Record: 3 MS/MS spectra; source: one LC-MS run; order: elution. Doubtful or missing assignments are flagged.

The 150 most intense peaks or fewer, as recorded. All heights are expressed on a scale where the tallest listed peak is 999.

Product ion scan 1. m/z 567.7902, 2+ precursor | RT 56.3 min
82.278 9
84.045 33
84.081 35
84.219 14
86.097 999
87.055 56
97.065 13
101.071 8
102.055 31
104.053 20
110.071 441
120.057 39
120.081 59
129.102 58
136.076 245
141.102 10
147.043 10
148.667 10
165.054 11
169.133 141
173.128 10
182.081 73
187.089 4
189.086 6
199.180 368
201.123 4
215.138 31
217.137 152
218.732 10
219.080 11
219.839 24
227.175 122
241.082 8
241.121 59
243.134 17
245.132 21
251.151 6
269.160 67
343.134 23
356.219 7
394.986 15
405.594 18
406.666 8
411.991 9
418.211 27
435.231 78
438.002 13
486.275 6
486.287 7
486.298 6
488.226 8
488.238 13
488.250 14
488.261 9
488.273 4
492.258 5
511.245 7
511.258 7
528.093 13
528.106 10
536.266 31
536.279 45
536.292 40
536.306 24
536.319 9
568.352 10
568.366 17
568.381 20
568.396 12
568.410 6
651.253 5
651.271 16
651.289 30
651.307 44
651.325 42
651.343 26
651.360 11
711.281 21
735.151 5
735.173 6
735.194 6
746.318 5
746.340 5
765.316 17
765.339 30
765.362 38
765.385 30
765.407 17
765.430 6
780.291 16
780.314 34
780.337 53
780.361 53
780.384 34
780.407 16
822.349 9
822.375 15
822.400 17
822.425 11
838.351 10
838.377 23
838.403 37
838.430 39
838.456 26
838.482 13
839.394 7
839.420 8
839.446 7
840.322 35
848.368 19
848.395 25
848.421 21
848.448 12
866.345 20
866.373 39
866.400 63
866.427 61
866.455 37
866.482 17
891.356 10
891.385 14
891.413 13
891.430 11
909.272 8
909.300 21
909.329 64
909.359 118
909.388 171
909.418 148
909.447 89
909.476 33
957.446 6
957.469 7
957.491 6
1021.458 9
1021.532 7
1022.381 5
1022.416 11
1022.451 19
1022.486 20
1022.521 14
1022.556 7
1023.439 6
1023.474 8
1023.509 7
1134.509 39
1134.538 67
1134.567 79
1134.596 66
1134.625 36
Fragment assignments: none
Suggested sequence: none found

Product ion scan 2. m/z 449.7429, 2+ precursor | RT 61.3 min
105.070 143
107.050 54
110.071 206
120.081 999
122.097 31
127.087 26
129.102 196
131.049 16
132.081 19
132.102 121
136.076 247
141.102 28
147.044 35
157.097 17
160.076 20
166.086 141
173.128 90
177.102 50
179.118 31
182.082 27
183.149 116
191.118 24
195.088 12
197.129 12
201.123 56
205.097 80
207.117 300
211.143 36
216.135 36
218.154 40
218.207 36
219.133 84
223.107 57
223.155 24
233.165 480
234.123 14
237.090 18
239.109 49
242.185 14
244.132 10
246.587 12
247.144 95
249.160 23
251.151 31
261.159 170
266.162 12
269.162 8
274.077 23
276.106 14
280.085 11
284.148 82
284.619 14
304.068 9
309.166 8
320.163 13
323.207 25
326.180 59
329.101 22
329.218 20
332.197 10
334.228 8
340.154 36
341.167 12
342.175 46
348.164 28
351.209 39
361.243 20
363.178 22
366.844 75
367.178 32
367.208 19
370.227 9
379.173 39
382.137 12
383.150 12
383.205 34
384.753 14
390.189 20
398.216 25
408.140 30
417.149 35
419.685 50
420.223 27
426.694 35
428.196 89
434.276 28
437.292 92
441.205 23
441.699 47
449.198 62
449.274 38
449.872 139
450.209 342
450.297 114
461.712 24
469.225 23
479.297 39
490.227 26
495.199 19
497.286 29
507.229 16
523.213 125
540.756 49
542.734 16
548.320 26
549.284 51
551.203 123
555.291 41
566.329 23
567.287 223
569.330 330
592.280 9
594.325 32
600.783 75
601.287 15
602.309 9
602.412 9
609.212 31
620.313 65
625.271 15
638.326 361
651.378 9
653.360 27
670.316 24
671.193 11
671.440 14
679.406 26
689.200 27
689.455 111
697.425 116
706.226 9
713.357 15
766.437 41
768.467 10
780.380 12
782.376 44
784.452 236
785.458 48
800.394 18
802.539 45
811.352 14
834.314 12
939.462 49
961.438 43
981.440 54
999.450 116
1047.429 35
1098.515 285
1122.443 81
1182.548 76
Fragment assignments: 120.081 is immonium F | 233.165 is a2+ | 638.326 is y7+ | 567.287 is y6+ | 110.071 is immonium H | 261.159 is b2+ | 132.102 is y1+ | 284.148 is y6++ | 620.313 is y7-H2O+ | 326.180 is y3+ | 555.291 is b6-H2O+ | 379.173 is int(PSGH) | 383.205 is y4+ | 332.197 is b3+
Suggested sequence: FIAPSGHGL
Reliability: very likely
Bond coverage: 5 of 8
Protein's organism: Homo sapiens

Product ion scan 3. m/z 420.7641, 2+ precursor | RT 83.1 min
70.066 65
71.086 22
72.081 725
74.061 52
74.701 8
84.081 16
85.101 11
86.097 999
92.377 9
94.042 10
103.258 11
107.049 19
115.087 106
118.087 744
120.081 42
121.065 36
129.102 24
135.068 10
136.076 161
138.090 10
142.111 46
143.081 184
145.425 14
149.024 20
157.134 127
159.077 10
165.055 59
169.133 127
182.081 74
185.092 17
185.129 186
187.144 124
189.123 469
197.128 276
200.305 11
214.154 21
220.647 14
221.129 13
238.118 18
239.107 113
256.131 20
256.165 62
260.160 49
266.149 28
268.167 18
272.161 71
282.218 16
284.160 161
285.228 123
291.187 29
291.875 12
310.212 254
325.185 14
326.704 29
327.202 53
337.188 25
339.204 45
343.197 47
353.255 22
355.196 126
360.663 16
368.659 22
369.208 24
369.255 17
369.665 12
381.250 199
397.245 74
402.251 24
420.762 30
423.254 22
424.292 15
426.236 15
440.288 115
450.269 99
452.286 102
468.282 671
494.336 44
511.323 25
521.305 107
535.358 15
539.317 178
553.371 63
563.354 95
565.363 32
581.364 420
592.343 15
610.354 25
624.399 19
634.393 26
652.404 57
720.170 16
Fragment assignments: 86.097 is immonium L/I | 118.087 is y1+ | 72.081 is immonium V | 468.282 is b5+ | 189.123 is y2+ | 581.364 is b6+ | 197.128 is int(PV) | 310.212 is int(PVI) | 381.250 is int(PVIA) | 185.129 is b2+ | 143.081 is int(AA) | 284.160 is int(SPV) | 157.134 is a2+ | 169.133 is int(PV-CO) | 355.196 is int(ASPV) | 440.288 is a5+ | 115.087 is int(AA-CO) | 452.286 is int(PVIAA) | 450.269 is b5-H2O+ | 563.354 is b6-H2O+ | 397.245 is int(SPVI) | 272.161 is b3+ | 70.066 is immonium P | 553.371 is a6+ | 256.165 is int(IAA) | 652.404 is b7+ | 260.160 is y3+ | 420.762 is p++ | 266.149 is int(SPV-H2O) | 634.393 is b7-H2O+ | 369.208 is b4+ | 256.131 is int(ASP) | 238.118 is int(ASP-H2O) | 185.092 is int(SP) | 159.077 is int(AS)
Suggested sequence: IASPVIAAV
Reliability: very likely
Lower-ranked matches: SGLPIIAAV (long shot)
Another sequence also explains some of the peaks.
Bond coverage: 7 of 8
Protein's organism: Homo sapiens

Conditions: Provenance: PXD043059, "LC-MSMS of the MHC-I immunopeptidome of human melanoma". The sample derives from Homo sapiens. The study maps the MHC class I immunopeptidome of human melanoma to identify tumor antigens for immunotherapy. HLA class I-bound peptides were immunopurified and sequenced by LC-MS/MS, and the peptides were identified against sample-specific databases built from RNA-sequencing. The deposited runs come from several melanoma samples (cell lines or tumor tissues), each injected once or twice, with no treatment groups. The sample: extract: MHC class I immunoprecipitated peptides. No protease was added before measurement. These spectra were measured on orbitrap.